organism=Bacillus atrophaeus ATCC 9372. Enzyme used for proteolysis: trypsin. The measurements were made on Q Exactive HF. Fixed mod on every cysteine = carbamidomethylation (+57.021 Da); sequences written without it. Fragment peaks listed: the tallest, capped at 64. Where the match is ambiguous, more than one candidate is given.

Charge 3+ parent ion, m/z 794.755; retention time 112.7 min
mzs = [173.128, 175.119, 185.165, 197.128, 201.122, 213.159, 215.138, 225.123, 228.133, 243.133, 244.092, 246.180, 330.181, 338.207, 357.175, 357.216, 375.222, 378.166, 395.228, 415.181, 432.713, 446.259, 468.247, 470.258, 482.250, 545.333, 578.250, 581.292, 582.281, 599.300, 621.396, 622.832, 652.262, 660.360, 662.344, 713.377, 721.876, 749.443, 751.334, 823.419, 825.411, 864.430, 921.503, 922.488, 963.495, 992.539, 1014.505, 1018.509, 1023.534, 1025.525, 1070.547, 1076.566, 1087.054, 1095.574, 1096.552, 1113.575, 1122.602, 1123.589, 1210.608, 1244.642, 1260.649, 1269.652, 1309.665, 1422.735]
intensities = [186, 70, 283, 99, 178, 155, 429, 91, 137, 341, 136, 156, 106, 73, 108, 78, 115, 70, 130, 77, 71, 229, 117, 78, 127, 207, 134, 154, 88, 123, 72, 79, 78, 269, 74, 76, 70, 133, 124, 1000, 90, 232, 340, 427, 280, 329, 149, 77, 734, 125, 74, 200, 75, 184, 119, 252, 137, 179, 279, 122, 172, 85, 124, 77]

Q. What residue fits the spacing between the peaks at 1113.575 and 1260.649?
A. A difference of 147.074 is observed; it matches phenylalanine (F), residue mass 147.068.

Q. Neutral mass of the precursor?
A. 2381.243 Da = 3 × (m/z − 1.00728).

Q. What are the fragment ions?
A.
- 246.180: y2+
- 375.222: y3+
- 446.259: y4+
- 545.333: y5+
- 660.360: y6+
- 823.419: y7+
- 922.488: y8+
- 1023.534: y9+
- 1122.602: y10+
- 1269.652: y11+
- 1070.547: y19++
- 243.133: b2+
- 470.258: b4+
- 599.300: b5+
- 1113.575: b10+
- 1260.649: b11+
- 357.216: y3-H2O+
- 662.344: y12-NH3++
- 225.123: b2-H2O+
- 338.207: b3-H2O+
- 581.292: b5-H2O+
- 582.281: b5-NH3+
- 1025.525: b9-NH3+
- 1095.574: b10-H2O+
- 1096.552: b10-NH3+
- 721.876: b13-H2O++
- 215.138: a2+
- 173.128: int. VT-CO
- 201.122: int. VT
- 228.133: int. IN
- 244.092: int. NE
- 357.175: int. INE
- 378.166: int. VYD
- 415.181: int. DVAE

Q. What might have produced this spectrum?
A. EIINEIDKSAFVTVYDVAEVK
P(correct): 99%

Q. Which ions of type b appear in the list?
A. b2, b4, b5, b10 and b11.

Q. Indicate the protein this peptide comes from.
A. YdeO (BATR1942_00235, A0ABN3Z8S4), residues 260 to 280.